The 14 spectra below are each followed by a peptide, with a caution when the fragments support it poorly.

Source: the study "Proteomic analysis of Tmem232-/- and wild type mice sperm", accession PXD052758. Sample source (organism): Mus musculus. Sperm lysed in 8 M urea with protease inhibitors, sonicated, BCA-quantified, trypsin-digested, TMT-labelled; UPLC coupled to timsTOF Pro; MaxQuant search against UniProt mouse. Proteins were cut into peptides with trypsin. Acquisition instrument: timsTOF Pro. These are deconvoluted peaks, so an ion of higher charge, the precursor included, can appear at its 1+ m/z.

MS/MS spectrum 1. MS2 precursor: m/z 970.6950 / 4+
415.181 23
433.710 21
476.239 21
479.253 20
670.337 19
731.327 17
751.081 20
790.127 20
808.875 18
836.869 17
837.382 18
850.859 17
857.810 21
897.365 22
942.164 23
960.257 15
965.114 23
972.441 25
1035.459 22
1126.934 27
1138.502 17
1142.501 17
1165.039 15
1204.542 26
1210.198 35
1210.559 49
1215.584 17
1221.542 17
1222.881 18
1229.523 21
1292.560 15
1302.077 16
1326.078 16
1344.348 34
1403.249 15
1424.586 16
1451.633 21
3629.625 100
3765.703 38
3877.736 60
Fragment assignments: nothing assigned
Best candidate: unknown

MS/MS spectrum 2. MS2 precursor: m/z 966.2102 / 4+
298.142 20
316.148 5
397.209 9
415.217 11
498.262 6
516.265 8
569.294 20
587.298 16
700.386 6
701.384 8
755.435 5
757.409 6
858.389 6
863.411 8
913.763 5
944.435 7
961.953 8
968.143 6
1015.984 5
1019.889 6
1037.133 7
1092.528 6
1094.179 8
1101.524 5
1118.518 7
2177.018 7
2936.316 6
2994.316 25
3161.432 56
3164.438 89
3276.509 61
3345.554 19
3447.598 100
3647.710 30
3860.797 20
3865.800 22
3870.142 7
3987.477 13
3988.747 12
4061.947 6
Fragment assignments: 3447.598 [y(30)], 3647.710 [y(32)], 316.148 [b(3)], 415.217 [b(4)], 516.265 [b(5)], 587.298 [b(6)], 700.386 [b(7)], 757.409 [b(8)], 298.142 [b(3)-H2O], 397.209 [b(4)-H2O], 498.262 [b(5)-H2O], 569.294 [b(6)-H2O], 961.953 [precursor-NH3^4+]
Best candidate: DVTVTAIGIGDMFHETHESEN[+0.9840]LYSIAC[+57.0215]DKPQQVR
Conf.: long shot
Could also be: DVTVTAIGIGDMFHETHESENLYSIAC[+57.0215]DKPQQVR picked at isotope +1 (long shot); DVTVTAIGIGDMFHETHESENLYSIAC[+57.0215]DKPQ[+0.9840]QVR (long shot); DVTVTAIGIGDMFHETHESENLYSIAC[+57.0215]DKPQQ[+0.9840]VR (long shot)

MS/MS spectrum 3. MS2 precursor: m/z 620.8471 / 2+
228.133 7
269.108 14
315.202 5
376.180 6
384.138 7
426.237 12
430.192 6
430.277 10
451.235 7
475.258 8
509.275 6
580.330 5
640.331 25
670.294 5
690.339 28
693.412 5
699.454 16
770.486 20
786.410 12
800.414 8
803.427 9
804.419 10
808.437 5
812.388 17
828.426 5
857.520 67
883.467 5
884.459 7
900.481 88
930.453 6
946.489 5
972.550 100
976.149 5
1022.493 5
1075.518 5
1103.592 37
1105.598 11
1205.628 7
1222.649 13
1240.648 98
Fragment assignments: 376.180 [y(3)], 475.258 [y(4)], 690.339 [y(6)], 803.427 [y(7)], 900.481 [y(8)], 228.133 [b(2)], 786.410 [y(7)-NH3], 883.467 [y(8)-NH3], 426.237 [int(PISQ)]
Best candidate: LNIPISQVNN[+0.9840]K
Conf.: likely
Could also be: LNIPISQVN[+0.9840]NK (long shot)

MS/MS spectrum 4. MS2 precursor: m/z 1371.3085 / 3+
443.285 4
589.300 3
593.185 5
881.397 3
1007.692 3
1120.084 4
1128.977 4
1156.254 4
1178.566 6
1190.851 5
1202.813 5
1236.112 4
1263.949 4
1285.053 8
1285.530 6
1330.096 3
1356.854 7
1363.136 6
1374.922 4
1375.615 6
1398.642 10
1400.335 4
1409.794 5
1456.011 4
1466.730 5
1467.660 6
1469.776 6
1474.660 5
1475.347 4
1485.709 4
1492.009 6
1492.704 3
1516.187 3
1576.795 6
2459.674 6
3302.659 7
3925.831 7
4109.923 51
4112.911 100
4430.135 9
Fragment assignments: 589.300 [y(5)], 881.397 [y(7)], 1178.566 [y(10)], 1363.136 [y(25)^2+], 1492.704 [y(28)^2+], 3925.831 [y(37)], 1128.977 [b(22)^2+], 1467.660 [b(29)^2+], 1516.187 [b(30)^2+]
Best candidate: ADGKQEQ[+0.9840]AAVEDSGPGEINEDDPDVPAVVPLSEYDAVER
Conf.: long shot
Could also be: ADGKQ[+0.9840]EQAAVEDSGPGEINEDDPDVPAVVPLSEYDAVER (long shot); ADGKQEQAAVEDSGPGEIN[+0.9840]EDDPDVPAVVPLSEYDAVER (long shot)

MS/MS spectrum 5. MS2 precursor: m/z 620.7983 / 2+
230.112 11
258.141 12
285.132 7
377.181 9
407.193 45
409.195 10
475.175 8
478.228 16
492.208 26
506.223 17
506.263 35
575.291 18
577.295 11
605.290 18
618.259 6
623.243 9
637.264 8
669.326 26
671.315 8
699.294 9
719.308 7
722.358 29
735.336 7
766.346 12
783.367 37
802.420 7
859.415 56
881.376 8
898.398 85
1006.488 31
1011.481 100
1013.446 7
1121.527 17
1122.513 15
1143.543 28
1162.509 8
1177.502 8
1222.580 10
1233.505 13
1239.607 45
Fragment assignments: 407.193 [y(3)], 506.263 [y(4)], 669.326 [y(5)], 783.367 [y(6)], 898.398 [y(7)], 1011.481 [y(8)], 230.112 [b(2)], 735.336 [b(6)], 258.141 [y(2)-H2O], 766.346 [y(6)-NH3], 881.376 [y(7)-NH3], 1121.527 [y(9)-H2O], 1122.513 [y(9)-NH3], 377.181 [int(NYV)], 492.208 [int(N[+0.9840]NYV)], 506.223 [int(IN[+0.9840]NY)]
Best candidate: TQIN[+0.9840]NYVMEK
Conf.: near certain

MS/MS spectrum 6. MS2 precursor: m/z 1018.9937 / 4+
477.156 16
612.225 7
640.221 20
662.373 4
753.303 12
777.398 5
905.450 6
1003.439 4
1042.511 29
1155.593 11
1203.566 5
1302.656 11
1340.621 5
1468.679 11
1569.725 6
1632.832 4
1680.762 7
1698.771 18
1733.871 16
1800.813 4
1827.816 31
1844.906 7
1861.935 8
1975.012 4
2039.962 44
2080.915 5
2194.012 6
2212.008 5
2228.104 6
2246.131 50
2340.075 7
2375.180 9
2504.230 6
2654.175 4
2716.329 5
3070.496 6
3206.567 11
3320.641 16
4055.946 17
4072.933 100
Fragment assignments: 662.373 [y(6)], 777.398 [y(7)], 905.450 [y(8)], 1042.511 [y(9)], 1155.593 [y(10)], 1302.656 [y(11)], 1632.832 [y(15)], 1733.871 [y(16)], 1861.935 [y(17)], 1975.012 [y(18)], 2246.131 [y(21)], 2375.180 [y(22)], 2504.230 [y(23)], 3070.496 [y(28)], 3320.641 [y(30)], 477.156 [b(3)], 640.221 [b(4)], 753.303 [b(5)], 1003.439 [b(7)], 1203.566 [b(9)], 1340.621 [b(10)], 1468.679 [b(11)], 1569.725 [b(12)], 1698.771 [b(13)], 1827.816 [b(14)], 2212.008 [b(18)], 2340.075 [b(19)], 1844.906 [y(17)-NH3], 2228.104 [y(21)-H2O], 2716.329 [y(25)-NH3], 1680.762 [b(13)-H2O], 2080.915 [b(17)-H2O], 2194.012 [b(18)-H2O], 2654.175 [b(23)-H2O], 612.225 [a(4)], 4072.933 [precursor]
Best candidate: C[+39.9949]FWYLLHSIHQTEEPSSLQTGSSVFIHQDLTSVDK
Conf.: likely

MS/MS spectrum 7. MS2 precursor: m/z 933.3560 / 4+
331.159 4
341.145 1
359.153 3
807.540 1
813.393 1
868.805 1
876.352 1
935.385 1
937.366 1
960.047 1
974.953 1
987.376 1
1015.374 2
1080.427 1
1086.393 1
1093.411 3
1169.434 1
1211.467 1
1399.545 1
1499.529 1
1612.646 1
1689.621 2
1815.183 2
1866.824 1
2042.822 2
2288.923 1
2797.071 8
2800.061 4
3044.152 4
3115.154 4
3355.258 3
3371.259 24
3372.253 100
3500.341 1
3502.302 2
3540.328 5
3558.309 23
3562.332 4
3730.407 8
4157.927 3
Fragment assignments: 813.393 [y(6)], 1612.646 [y(13)], 937.366 [y(15)^2+], 2797.071 [y(23)], 3044.152 [y(25)], 1015.374 [y(25)^3+], 3115.154 [y(26)], 3372.253 [y(28)], 3558.309 [y(30)], 1815.183 [y(31)^2+], 359.153 [b(4)], 3355.258 [y(28)-NH3], 3540.328 [y(30)-H2O], 341.145 [b(4)-H2O], 331.159 [a(4)], 3730.407 [precursor]
Best candidate: TAGEPC[+57.0215]ASC[+57.0215]PDHC[+57.0215]EDGLC[+57.0215]TNSC[+57.0215]GHEDKYTNC[+57.0215]K
Conf.: very likely

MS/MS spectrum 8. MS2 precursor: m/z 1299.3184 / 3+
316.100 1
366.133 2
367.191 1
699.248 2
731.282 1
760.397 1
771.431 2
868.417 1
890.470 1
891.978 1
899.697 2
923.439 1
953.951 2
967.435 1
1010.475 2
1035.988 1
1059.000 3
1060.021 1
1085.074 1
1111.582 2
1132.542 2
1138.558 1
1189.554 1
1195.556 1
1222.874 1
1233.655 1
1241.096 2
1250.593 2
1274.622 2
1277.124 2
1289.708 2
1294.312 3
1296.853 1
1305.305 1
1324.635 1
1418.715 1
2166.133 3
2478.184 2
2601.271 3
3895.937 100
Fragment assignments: 1233.655 [y(11)], 1418.715 [y(13)], 760.397 [y(14)^2+], 890.470 [y(16)^2+], 1111.582 [y(21)^2+], 1059.000 [b(22)^2+], 1132.542 [b(23)^2+], 2478.184 [b(25)], 3895.937 [precursor]
Best candidate: AGSTNQQAAHPSVPQAEGTGQVFLTGQSFLN[+0.9840]GQNLLAR
Conf.: toss-up

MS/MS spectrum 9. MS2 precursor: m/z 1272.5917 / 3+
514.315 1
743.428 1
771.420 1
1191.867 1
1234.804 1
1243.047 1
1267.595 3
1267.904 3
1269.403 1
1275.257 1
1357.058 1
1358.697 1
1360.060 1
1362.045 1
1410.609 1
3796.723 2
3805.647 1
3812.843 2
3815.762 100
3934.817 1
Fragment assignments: 1360.060 [y(24)^2+], 514.315 [b(5)], 771.420 [b(7)], 743.428 [a(7)], 3815.762 [precursor]
Best candidate: LISLSEQNLVDC[+57.0215]SHAQGNQGC[+57.0215]N[+0.9840]GGLMDFAFQYIK
Conf.: long shot
Could also be: LISLSEQNLVDC[+57.0215]SHAQGN[+0.9840]QGC[+57.0215]NGGLMDFAFQYIK (long shot)

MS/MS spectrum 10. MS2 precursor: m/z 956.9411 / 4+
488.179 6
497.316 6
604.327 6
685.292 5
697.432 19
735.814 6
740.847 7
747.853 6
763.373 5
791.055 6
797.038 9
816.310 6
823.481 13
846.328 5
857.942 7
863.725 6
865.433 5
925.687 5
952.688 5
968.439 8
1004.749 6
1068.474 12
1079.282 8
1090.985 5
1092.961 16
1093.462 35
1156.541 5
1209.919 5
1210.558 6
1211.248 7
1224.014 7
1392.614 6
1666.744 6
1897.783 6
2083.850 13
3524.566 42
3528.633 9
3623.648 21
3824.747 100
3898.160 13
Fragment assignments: 968.439 [y(7)], 1392.614 [y(10)], 1666.744 [y(12)], 1897.783 [y(14)], 2083.850 [y(15)], 1092.961 [y(16)^2+], 697.432 [b(6)], 952.688 [precursor-NH3^4+], 1093.462 [y(16)^2+ isotope]
Best candidate: SLVLQRPQTWGDC[+57.0215]VTWAC[+57.0215]HHWHTQYC[+57.0215]N[+0.9840]NIR
Conf.: long shot
Could also be: SLVLQRPQTWGDC[+57.0215]VTWAC[+57.0215]HHWHTQYC[+57.0215]NN[+0.9840]IR (long shot); SLVLQRPQTWGDC[+57.0215]VTWAC[+57.0215]HHWHTQ[+0.9840]YC[+57.0215]NNIR (long shot)

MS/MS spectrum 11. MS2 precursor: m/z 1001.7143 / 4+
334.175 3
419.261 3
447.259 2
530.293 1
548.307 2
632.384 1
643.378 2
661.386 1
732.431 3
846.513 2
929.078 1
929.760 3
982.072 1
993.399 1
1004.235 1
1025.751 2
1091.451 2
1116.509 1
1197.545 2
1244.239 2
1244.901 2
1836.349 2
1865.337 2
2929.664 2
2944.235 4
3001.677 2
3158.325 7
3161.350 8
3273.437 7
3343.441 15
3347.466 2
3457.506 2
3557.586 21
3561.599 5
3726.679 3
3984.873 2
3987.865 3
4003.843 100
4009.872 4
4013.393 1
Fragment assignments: 2944.235 [y(26)], 982.072 [y(26)^3+], 3343.441 [y(30)], 3557.586 [y(32)], 334.175 [b(3)], 447.259 [b(4)], 548.307 [b(5)], 661.386 [b(6)], 732.431 [b(7)], 530.293 [b(5)-H2O], 643.378 [b(6)-H2O], 4003.843 [precursor]
Best candidate: LYGITIALSQC[+57.0215]PQGHNYC[+57.0215]SVNN[+0.9840]GGC[+57.0215]THLC[+57.0215]LPTPGSR
Conf.: long shot
Could also be: LYGITIALSQC[+57.0215]PQGHN[+0.9840]YC[+57.0215]SVNNGGC[+57.0215]THLC[+57.0215]LPTPGSR (long shot); LYGITIALSQC[+57.0215]PQGHNYC[+57.0215]SVN[+0.9840]NGGC[+57.0215]THLC[+57.0215]LPTPGSR (long shot)

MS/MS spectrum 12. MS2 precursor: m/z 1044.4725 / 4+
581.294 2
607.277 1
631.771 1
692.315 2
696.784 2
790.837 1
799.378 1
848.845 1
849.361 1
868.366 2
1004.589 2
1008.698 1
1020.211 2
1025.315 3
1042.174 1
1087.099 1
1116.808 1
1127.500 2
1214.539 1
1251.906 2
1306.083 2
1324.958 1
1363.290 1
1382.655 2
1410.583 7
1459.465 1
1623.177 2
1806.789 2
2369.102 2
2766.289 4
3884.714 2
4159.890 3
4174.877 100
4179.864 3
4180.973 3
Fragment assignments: 581.294 [y(5)], 2369.102 [y(21)], 1410.583 [b(12)], 1806.789 [b(16)], 1127.500 [y(20)-H2O^2+], 696.784 [b(12)-H2O^2+], 4174.877 [precursor]
Best candidate: AHC[+57.0215]LSEVEHDTMPADLPAIAADFVEDQEVC[+57.0215]KN[+0.9840]YAEAK
Conf.: long shot
Could also be: AHC[+57.0215]LSEVEHDTMPADLPAIAADFVEDQ[+0.9840]EVC[+57.0215]KNYAEAK (long shot); AHC[+57.0215]LSEVEHDTMPADLPAIAADFVEDQEVC[+57.0215]KNYAEAK picked at isotope +1 (long shot)

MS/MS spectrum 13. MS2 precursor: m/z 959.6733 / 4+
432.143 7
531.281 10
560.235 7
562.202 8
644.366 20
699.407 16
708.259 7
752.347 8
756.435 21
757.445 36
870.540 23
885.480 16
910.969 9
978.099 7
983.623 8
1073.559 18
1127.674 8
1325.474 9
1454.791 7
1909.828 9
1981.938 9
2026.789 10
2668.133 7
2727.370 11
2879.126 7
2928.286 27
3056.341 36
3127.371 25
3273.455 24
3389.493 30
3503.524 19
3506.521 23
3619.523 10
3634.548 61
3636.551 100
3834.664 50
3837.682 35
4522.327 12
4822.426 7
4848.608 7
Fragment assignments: 699.407 [y(6)], 756.435 [y(7)], 885.480 [y(8)], 1073.559 [y(10)], 2668.133 [y(23)], 2928.286 [y(25)], 3056.341 [y(26)], 3127.371 [y(27)], 3389.493 [y(29)]
Best candidate: TVMDDFAQFLDTC[+57.0215]C[+57.0215]KAADKDTC[+57.0215]FSTEGPNLVTR, carrying a sodium ion in place of a proton (+21.982 Da) at an undetermined site
Conf.: toss-up

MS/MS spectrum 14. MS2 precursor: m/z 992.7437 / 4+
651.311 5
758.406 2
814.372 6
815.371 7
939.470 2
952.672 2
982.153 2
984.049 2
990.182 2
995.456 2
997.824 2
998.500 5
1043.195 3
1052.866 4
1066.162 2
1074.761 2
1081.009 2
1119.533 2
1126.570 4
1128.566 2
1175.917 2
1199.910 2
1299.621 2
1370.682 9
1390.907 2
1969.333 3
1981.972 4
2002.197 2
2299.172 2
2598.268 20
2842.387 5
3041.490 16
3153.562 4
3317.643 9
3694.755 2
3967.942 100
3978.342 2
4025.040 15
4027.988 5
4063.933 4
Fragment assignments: 651.311 [y(5)], 814.372 [y(6)], 998.500 [y(8)], 1126.570 [y(9)], 1370.682 [y(11)], 2598.268 [b(24)], 1299.621 [b(24)^2+], 2842.387 [b(26)], 3041.490 [b(28)], 3317.643 [b(30)], 3967.942 [precursor]
Best candidate: IYTLSSNKPQRPGFSHENIQGGGEPFQALYN[+0.9840]YTPR
Conf.: toss-up